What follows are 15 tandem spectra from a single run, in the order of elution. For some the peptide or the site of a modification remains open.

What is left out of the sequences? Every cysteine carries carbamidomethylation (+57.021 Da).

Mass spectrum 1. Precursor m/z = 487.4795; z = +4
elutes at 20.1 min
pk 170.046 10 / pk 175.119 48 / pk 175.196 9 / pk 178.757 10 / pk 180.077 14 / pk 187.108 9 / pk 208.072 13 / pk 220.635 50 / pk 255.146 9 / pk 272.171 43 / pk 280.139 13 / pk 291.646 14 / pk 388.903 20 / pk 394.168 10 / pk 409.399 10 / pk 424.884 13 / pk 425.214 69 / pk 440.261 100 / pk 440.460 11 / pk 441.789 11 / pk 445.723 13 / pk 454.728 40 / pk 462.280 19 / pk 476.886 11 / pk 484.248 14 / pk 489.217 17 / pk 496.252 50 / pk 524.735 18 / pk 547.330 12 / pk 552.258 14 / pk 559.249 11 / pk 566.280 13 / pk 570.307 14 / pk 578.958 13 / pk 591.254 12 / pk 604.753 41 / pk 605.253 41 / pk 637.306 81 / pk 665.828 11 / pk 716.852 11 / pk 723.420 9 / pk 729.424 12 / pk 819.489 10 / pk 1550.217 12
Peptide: AAHCAVTEHACIGEPAPR, 90%
Precursor mass error: +0.1 ppm; Neutral mass: 1945.889 Da
Assignments: 440.261 y4, 220.635 y4++, 175.119 y1, 272.171 y2, 605.253 b11++ isotope, 604.753 b11++, 524.735 b10++, 489.217 b9++, 280.139 b3, 559.249 b16+++, 255.146 y2-NH3

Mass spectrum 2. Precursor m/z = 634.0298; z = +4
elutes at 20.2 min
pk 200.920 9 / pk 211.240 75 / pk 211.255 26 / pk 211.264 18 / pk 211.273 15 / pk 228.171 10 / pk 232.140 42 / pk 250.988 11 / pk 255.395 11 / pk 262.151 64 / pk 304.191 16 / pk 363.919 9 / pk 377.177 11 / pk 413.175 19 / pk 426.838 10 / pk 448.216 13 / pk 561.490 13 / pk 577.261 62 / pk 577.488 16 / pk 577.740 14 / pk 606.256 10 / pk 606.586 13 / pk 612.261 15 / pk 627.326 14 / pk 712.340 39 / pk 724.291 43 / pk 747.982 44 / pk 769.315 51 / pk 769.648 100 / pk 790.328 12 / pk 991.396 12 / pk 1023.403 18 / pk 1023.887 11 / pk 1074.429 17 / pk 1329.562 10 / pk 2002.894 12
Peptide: VKPGCQHFGVCGGCSM[Oxidation]QHLDSR, 60% or other, 40%
Neutral mass: 2532.090 Da
Assignments: 769.648 y20+++ isotope, 262.151 y2, 769.315 y20+++, 627.326 y5, 790.328 y14++, 377.177 y3, 228.171 b2

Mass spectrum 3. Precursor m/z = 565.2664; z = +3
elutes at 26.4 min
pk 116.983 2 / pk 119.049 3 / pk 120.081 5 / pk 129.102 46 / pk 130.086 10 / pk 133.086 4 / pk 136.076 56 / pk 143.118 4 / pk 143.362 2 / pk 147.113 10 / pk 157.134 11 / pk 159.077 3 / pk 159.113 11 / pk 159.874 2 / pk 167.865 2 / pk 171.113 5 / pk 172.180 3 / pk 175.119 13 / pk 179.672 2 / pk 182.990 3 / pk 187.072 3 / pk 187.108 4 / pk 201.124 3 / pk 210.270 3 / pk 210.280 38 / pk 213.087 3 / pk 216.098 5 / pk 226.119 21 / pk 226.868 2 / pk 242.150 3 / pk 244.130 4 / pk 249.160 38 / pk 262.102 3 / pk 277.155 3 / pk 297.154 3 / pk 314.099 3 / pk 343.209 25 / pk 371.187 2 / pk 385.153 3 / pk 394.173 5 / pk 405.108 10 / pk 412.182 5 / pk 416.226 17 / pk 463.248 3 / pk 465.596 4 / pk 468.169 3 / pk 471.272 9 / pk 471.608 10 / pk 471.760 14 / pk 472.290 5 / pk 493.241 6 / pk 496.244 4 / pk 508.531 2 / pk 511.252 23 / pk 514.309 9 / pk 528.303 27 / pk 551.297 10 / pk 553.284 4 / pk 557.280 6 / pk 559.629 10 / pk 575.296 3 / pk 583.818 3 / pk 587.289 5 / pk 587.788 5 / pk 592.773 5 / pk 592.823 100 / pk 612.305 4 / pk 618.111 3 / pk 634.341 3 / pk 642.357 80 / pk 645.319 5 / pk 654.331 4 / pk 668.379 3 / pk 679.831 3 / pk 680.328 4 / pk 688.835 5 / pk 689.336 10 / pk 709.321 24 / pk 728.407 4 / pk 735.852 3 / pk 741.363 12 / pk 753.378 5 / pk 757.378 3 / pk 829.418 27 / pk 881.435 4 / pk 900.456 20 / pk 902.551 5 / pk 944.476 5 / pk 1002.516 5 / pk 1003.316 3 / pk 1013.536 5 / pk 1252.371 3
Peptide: YIDECLAGEEGPRGK, 95%
Precursor mass error: -0.2 ppm; Neutral mass: 1692.777 Da
Assignments: 136.076 imm(Y), 129.102 y1-H2O, 249.160 a2, 829.418 y8, 343.209 y3-NH3, 709.321 y13++, 900.456 y9, 130.086 y1-NH3, 147.113 y1, 405.108 internal DEC, 514.309 y5, 1013.536 y10, 587.788 y11++ isotope, 587.289 y11++, 187.108 y2-NH3, 242.150 internal LAG, 277.155 b2

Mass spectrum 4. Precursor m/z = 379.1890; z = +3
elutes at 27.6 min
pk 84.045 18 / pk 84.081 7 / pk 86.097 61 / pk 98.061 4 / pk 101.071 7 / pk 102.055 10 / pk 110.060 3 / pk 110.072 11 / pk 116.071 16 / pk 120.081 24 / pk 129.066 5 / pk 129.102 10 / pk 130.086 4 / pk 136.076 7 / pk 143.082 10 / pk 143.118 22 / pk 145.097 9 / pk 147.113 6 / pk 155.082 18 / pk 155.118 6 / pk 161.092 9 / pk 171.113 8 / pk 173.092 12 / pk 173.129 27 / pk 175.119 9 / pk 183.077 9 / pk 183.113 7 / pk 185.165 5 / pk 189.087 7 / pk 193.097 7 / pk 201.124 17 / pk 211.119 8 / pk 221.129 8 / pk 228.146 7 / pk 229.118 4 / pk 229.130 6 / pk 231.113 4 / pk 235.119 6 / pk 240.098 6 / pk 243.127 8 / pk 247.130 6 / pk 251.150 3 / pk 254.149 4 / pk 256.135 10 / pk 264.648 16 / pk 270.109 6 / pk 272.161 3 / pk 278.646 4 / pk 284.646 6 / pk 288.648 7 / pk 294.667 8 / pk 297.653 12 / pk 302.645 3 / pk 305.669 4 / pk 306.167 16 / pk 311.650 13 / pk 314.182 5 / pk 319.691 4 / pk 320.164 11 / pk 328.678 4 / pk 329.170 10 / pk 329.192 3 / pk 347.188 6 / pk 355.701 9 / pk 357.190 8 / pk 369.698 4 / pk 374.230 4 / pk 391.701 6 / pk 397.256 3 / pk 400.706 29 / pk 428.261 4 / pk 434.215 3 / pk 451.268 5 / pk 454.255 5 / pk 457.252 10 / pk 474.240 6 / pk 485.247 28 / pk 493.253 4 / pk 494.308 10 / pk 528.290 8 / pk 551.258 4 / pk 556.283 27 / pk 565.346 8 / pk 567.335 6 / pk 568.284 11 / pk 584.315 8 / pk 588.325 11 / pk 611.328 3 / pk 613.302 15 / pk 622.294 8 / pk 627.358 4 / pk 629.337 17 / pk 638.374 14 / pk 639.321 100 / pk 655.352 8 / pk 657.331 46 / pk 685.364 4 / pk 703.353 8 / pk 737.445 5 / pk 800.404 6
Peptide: not identified
Neutral mass: 1134.545 Da

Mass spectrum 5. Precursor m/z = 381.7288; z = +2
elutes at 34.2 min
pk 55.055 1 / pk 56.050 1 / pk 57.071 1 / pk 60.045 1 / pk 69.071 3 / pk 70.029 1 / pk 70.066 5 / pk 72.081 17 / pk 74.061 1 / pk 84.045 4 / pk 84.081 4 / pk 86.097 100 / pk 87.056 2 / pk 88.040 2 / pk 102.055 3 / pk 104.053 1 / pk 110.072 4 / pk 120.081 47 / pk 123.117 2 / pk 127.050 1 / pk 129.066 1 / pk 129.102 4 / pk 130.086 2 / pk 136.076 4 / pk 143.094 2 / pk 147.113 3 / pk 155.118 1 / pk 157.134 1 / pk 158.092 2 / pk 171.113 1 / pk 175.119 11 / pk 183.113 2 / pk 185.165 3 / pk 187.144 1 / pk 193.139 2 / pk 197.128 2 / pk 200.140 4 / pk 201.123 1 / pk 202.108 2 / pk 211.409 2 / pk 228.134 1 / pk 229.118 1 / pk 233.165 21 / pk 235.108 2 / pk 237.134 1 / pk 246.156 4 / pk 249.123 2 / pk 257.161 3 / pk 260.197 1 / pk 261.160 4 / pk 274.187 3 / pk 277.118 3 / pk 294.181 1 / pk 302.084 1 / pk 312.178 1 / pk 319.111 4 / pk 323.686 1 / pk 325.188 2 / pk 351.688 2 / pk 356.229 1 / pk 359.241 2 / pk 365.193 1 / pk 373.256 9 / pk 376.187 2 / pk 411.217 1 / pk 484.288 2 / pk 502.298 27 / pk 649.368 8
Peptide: none found
Neutral mass: 761.443 Da

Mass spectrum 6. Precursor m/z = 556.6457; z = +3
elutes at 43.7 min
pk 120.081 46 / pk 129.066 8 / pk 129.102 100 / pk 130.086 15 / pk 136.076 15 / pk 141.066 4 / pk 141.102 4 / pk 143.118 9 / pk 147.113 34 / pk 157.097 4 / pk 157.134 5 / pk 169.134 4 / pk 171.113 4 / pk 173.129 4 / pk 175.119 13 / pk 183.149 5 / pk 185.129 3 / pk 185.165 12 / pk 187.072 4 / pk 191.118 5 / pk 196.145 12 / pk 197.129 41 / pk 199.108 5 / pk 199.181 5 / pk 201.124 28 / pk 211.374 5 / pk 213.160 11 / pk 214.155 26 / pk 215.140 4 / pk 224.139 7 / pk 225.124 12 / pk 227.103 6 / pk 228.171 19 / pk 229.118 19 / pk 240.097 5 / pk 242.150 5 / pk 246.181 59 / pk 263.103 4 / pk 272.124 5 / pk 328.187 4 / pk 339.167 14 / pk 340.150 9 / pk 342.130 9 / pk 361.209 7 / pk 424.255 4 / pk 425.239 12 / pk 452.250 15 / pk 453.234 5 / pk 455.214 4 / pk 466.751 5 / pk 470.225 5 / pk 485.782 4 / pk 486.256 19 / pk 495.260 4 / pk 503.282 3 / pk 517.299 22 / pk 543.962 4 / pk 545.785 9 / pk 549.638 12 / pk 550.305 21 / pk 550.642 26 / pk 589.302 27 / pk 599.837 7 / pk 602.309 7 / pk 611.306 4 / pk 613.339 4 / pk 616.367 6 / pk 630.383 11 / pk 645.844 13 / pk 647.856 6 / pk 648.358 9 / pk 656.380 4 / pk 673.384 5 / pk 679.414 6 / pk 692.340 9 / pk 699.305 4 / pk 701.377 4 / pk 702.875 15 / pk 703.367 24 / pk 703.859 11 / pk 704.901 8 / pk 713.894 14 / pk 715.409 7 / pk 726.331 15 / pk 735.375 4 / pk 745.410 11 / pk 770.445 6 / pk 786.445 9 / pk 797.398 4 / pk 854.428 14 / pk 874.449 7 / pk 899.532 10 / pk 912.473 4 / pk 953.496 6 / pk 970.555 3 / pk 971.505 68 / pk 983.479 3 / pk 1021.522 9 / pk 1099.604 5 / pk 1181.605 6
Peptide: QLDIVKPEDLGVDVK, 90%
Precursor mass error: +0.7 ppm; Neutral mass: 1666.915 Da
Assignments: 129.102 y1-H2O, 971.505 y9, 246.181 y2, 147.113 y1, 201.124 internal LD-CO, 550.642 prec-H2O+++, 214.155 a2, 703.367 b13-NH3++, 517.299 y5, 550.305 y10++, 228.171 y2-H2O, 486.256 y9++, 229.118 internal LD, 702.875 b13-H2O++, 452.250 b4-H2O, 130.086 y1-NH3, 339.167 b3-H2O, 713.894 y13++, 225.124 b2-NH3, 185.165 internal IV-CO, 630.383 y6, 745.410 y7, 213.160 internal IV, 1021.522 b9-NH3, 143.118 internal LG-CO, 342.130 internal PED, 340.150 b3-NH3, 874.449 y8, 361.209 y3, 224.139 b2-H2O, 599.837 y11++, 953.496 y9-H2O, 679.414 b6-H2O, 227.103 internal PE, 199.108 internal PE-CO, 1099.604 y10, 242.150 b2, 470.225 internal KPED, 272.124 internal GVD, 453.234 b4-NH3, 171.113 internal LG, 157.097 internal GV, 611.306 internal PEDLGV, 656.380 y12++, 455.214 internal PEDL, 328.187 internal DIV

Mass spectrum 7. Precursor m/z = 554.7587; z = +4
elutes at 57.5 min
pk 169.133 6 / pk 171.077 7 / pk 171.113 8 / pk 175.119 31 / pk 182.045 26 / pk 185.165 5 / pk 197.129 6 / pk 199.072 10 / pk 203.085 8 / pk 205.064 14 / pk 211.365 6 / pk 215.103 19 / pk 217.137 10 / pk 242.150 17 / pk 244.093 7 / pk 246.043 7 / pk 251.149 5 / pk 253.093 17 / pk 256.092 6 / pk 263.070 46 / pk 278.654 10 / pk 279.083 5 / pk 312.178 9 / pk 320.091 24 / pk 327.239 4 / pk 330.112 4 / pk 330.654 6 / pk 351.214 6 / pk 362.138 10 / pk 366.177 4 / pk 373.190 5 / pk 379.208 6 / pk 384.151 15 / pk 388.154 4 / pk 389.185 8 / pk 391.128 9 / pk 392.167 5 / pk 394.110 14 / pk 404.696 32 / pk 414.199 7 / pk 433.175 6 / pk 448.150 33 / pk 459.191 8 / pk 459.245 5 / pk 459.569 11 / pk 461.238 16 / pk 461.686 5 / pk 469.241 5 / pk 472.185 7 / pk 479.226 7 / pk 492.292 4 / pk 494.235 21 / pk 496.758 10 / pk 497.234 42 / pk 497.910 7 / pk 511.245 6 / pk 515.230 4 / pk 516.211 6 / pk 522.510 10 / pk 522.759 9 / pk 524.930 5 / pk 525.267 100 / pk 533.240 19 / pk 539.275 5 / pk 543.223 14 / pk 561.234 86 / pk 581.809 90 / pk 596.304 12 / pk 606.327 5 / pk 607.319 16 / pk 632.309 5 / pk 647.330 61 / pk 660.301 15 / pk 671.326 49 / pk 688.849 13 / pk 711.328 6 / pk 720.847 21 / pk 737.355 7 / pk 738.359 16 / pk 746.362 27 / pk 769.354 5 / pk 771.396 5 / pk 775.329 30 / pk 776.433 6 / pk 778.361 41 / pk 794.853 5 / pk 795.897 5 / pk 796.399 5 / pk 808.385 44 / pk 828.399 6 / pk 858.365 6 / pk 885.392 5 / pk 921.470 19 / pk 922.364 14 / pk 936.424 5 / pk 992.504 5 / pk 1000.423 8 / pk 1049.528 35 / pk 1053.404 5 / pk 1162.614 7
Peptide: no reliable match
Neutral mass: 2215.006 Da

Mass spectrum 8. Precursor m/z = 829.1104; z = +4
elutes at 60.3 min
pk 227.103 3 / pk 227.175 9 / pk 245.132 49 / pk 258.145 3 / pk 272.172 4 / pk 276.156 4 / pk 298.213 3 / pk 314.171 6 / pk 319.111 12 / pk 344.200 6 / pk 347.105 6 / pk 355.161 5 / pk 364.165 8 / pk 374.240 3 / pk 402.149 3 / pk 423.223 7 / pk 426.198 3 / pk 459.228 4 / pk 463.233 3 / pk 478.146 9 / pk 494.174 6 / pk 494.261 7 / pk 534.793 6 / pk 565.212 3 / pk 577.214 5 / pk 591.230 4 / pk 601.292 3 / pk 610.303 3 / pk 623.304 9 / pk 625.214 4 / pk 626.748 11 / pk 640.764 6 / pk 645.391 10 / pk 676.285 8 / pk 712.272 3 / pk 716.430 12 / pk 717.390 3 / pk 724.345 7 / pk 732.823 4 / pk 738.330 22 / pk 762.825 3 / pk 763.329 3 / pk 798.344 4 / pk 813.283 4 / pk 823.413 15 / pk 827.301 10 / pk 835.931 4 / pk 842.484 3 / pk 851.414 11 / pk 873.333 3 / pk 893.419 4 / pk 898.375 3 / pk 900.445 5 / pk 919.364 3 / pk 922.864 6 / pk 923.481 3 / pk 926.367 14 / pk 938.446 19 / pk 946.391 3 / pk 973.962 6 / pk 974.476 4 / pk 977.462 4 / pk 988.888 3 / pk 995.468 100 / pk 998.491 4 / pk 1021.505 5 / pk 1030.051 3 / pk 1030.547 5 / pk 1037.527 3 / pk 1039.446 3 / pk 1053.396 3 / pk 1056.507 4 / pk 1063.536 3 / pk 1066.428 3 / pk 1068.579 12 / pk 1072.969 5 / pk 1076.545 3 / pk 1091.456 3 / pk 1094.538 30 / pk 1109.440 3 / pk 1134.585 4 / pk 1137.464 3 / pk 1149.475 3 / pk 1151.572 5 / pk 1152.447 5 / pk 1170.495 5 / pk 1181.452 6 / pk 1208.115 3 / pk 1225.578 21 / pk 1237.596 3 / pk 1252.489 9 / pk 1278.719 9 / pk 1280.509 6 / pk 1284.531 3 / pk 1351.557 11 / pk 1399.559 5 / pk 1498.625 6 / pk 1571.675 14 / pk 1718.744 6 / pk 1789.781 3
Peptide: unassigned
Neutral mass: 3312.412 Da

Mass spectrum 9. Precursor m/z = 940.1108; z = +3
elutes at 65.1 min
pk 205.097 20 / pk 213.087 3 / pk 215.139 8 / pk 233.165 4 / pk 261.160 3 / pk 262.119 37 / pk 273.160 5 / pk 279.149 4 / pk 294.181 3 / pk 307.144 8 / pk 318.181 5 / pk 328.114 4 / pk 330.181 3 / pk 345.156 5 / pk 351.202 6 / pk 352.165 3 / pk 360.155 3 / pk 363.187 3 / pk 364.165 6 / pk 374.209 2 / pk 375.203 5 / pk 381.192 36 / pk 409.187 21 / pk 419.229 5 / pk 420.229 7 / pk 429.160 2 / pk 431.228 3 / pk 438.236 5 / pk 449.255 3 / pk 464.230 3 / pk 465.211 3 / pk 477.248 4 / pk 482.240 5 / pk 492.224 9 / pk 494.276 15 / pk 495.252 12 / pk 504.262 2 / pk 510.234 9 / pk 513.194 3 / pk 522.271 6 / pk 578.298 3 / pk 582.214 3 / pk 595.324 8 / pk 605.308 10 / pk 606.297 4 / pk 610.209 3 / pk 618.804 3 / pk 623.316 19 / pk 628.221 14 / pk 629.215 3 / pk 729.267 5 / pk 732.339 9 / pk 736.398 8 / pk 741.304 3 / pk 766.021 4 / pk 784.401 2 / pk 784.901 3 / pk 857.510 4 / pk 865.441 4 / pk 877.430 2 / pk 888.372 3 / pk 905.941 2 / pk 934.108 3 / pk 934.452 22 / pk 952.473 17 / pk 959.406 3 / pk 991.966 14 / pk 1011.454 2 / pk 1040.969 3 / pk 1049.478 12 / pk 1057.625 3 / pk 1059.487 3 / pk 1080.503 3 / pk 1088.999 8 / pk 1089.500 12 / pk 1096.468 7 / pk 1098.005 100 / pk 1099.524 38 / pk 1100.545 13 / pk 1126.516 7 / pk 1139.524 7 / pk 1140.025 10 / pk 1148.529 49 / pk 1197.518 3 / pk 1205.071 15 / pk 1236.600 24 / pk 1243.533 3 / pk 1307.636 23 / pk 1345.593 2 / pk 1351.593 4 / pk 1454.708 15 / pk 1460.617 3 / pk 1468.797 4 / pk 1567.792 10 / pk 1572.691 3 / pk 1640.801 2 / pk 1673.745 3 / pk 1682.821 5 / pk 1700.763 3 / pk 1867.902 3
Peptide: no peptide assigned
Neutral mass: 2817.311 Da
A peptide near this m/z would explain some peaks: GFGFITPDDGGADLFAHFSEIQGSGFK/3 at m/z 939.78, with 205.097 b2, 262.119 b3, 294.181 y2, 351.202 y3, 409.187 b4, 438.236 y4, 522.271 b5, 623.316 b6, 736.398 y7, 865.441 y8, 952.473 y9, 1236.600 y11, 1307.636 y12, 1454.708 y13, 1567.792 y14, 1682.821 y15, 1867.902 y18

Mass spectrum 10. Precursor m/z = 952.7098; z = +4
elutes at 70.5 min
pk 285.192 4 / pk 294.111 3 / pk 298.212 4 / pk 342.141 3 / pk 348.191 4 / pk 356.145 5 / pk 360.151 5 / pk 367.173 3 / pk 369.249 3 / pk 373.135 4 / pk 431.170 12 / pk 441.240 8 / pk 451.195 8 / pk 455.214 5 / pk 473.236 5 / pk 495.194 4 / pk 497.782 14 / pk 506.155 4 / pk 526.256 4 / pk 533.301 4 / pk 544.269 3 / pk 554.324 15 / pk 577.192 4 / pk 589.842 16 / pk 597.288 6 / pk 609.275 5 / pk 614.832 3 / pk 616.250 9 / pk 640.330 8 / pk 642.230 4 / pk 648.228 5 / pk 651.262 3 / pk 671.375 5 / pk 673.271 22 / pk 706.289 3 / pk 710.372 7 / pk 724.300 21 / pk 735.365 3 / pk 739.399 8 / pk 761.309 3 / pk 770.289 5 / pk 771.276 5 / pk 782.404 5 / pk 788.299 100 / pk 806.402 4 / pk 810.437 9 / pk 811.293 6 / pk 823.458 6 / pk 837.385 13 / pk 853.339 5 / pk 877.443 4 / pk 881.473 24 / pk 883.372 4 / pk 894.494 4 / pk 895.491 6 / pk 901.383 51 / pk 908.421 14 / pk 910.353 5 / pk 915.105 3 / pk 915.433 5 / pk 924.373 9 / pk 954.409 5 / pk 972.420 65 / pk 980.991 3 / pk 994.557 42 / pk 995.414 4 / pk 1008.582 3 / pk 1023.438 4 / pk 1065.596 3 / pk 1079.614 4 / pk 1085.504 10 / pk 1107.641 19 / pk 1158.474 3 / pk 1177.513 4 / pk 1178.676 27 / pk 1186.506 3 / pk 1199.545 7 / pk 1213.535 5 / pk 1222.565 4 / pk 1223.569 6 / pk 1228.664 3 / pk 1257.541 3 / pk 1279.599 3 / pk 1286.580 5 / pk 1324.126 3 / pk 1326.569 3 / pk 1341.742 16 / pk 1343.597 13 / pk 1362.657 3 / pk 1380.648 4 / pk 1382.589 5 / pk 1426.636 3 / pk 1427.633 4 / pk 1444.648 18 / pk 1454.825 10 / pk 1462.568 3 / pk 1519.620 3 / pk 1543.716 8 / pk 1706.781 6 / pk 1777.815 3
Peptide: no peptide assigned
Neutral mass: 3806.810 Da

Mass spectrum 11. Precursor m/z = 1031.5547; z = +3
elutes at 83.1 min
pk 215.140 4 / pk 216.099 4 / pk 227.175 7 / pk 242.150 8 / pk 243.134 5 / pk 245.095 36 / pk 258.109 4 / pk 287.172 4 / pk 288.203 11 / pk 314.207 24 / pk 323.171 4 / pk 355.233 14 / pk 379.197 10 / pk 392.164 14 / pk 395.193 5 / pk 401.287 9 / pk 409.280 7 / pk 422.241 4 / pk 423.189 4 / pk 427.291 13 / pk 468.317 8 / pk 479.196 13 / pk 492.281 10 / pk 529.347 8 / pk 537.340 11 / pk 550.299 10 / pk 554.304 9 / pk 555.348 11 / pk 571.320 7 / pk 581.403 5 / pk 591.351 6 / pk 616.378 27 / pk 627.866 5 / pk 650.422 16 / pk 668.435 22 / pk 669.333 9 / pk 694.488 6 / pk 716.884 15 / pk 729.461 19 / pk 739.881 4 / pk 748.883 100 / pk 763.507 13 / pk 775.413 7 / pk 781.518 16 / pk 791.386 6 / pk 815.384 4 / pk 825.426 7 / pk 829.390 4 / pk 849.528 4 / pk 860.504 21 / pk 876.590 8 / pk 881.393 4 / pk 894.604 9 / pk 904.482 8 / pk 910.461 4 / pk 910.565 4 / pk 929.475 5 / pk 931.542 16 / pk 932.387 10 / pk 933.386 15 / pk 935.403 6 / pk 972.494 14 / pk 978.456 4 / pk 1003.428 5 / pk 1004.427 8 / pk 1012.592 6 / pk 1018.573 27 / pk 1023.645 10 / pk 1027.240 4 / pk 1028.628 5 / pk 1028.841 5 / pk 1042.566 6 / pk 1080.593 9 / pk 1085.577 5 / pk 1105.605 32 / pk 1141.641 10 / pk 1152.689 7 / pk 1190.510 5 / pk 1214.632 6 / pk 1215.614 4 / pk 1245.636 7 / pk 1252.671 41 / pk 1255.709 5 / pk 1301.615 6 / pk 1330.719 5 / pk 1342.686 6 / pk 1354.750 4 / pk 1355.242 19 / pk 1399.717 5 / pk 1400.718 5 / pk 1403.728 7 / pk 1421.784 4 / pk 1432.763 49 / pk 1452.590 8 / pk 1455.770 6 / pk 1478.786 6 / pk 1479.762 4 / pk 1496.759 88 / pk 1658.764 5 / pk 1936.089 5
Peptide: unknown
Neutral mass: 3091.642 Da

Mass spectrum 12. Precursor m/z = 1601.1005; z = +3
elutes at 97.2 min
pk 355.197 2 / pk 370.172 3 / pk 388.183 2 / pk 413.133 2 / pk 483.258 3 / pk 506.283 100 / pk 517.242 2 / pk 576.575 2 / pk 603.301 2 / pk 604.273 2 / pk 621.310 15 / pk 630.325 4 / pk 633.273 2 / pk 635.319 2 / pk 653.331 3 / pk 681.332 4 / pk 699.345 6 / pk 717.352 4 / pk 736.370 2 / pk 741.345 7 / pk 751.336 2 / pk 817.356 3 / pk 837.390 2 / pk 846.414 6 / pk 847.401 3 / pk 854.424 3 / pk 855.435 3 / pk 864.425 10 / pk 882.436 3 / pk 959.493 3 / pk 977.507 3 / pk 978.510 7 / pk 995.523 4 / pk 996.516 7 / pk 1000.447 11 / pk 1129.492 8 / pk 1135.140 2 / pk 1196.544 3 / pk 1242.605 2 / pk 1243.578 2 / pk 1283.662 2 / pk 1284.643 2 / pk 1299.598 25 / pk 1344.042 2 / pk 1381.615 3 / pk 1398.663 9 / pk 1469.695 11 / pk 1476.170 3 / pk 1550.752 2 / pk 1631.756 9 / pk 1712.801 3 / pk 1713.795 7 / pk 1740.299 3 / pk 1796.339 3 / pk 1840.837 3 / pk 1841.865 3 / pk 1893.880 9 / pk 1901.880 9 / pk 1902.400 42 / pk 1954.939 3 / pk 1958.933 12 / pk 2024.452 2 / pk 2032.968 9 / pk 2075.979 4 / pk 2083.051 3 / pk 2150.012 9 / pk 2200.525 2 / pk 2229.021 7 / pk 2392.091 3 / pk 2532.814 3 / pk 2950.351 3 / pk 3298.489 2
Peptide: unknown
Neutral mass: 4800.280 Da

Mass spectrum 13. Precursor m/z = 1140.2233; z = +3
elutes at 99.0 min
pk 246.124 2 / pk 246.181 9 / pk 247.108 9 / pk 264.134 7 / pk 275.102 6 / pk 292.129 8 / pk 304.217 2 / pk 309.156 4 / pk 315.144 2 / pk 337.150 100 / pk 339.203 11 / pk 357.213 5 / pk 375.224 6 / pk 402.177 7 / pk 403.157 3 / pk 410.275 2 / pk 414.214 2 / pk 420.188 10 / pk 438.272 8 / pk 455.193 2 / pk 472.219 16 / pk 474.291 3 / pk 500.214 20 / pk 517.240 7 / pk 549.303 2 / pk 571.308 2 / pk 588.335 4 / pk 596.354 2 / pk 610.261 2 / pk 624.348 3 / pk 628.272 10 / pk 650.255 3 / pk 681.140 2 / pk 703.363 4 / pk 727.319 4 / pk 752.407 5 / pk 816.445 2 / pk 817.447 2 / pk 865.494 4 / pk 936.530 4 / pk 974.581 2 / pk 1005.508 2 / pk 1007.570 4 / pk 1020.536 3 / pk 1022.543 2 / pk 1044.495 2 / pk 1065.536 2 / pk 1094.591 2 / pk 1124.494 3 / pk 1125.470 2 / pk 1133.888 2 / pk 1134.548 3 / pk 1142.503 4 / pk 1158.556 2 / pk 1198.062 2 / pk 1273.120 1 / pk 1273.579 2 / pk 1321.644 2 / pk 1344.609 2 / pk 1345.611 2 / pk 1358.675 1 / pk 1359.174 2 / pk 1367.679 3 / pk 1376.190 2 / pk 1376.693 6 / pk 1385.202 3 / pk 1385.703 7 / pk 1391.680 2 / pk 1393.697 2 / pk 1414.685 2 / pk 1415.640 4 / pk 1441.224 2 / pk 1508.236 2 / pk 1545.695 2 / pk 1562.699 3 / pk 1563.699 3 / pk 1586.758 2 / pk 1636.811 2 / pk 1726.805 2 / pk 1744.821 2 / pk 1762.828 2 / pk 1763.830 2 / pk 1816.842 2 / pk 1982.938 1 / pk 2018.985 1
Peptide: no reliable match
Neutral mass: 3417.648 Da

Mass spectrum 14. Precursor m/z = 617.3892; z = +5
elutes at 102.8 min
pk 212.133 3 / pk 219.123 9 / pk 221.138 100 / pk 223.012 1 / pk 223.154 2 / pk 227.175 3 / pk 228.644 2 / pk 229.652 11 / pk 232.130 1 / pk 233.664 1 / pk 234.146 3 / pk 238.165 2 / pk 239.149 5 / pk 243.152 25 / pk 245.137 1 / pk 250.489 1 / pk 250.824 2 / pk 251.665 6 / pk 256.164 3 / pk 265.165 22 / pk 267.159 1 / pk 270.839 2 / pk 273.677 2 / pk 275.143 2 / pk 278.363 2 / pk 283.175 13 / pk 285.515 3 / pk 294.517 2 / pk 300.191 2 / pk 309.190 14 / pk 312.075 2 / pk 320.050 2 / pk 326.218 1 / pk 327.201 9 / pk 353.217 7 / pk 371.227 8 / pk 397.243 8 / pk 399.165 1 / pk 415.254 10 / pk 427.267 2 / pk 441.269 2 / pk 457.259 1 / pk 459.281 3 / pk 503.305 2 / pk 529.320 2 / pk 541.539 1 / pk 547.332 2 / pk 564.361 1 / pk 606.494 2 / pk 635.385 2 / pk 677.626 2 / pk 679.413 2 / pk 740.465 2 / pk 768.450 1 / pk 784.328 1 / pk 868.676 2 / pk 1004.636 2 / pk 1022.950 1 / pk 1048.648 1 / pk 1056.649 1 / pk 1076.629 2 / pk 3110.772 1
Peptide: no peptide assigned
Neutral mass: 3081.910 Da

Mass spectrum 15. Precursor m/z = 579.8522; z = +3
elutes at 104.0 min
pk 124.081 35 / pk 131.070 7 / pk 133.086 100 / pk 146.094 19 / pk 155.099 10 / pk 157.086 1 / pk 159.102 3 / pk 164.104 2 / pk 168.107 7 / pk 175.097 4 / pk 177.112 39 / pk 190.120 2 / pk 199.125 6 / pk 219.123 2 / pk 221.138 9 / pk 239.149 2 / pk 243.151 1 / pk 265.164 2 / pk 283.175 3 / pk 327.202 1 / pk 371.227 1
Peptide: not identified
Neutral mass: 1736.535 Da

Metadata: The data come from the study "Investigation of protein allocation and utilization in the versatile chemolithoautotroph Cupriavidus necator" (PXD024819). This sample is of Cupriavidus necator H16 origin. Bead-beating lysis in urea/TEAB, DTT reduction, chloroacetamide alkylation, Lys-C and trypsin digestion, SPE cleanup; nanoLC C18 (50 cm) 90 min gradient on Q Exactive HF, data-dependent top-8 acquisition, label-free. Sample conditions: strain: H16 (DSM 428); genome: GCA_000009285.2; material: whole cells; setting: chemostat steady state; medium: minimal medium, ammonium limitation (fructose carbon source); dilution rate: 0.20 per hour. The digestion used trypsin. Fragmentation: HCD; instrument: Q Exactive HF.